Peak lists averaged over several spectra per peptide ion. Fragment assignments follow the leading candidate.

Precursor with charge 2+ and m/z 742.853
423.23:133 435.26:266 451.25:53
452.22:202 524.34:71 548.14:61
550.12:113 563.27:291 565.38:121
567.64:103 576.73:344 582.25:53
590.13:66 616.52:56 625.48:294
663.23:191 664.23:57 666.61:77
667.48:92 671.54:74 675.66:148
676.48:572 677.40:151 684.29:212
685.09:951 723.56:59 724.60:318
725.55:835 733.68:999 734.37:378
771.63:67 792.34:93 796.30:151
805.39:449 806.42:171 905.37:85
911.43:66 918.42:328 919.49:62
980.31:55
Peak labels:
- 435.26: y4
- 563.27: y5 +Q
- 676.48: y6 +L
- 805.39: y7 +E
- 918.42: y8 +I
- 550.12: b5-NH3
- 582.25: b6-H3PO4
- 663.23: b6-NH3
- 792.34: b7-NH3
- 905.37: b8-NH3
- 733.68: precursor-H2O^2+
- 664.23: b6-NH3 13C
- 677.40: y6 13C
- 806.42: y7 13C
- 919.49: y8 13C
ID: QS[+79.9663]ASIIELQNSSK
Posterior probability: 0.50
Alternative assignments: QSAS[+79.9663]IIELQNSSK - 0.40

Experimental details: Derived from Plasmodium falciparum. Fragmentation technique: CID. Fragments were measured at unit resolution, so match them within 0.5 m/z.